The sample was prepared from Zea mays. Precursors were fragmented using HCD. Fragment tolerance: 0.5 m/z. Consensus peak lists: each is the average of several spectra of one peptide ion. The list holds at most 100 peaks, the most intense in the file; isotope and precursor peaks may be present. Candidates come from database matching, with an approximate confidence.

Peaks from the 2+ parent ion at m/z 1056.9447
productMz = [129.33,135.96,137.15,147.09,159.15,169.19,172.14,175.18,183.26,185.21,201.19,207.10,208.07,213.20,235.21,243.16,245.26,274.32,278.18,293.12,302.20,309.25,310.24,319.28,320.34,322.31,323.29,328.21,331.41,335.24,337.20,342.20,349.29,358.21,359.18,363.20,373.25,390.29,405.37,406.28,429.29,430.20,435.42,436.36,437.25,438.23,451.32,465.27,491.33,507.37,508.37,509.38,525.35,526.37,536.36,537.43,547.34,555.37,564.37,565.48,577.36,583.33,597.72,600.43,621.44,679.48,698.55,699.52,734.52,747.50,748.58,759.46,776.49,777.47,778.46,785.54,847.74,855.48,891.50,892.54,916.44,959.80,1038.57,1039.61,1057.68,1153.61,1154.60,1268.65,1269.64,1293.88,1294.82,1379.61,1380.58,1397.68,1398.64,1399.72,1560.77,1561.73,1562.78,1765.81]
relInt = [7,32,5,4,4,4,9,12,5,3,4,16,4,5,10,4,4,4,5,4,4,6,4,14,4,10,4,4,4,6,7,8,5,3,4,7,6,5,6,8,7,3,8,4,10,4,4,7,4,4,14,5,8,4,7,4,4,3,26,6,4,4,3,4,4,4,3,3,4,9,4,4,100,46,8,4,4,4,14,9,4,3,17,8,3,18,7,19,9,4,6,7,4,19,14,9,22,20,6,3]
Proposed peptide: AYNGFYEDDFDPDEIFR
Confidence: 0.99
PTMs: none | Elemental formula: C97H125N21O33 | Intensity explained: 59%
Fragment ions:
776.49: y6
777.47: y6 isotope
135.96: imm. Y
564.37: y4
1560.77: y12
1561.73: y12 isotope
1268.65: y10
1397.68: y11
1153.61: y9
1038.57: y8
207.10: a2
891.50: y7
1398.64: y11 isotope
175.18: y1
235.21: b2
322.31: y2
1269.64: y10 isotope
892.54: y7 isotope
435.42: y3
406.28: b4
525.35: a5
1039.61: y8 isotope
536.36: b5-NH3
1154.60: y9 isotope
1379.61: y11-H2O
565.48: y4 isotope
349.29: b3
759.46: y6-NH3
547.34: y4-NH3
679.48: y5
577.36: y9^2+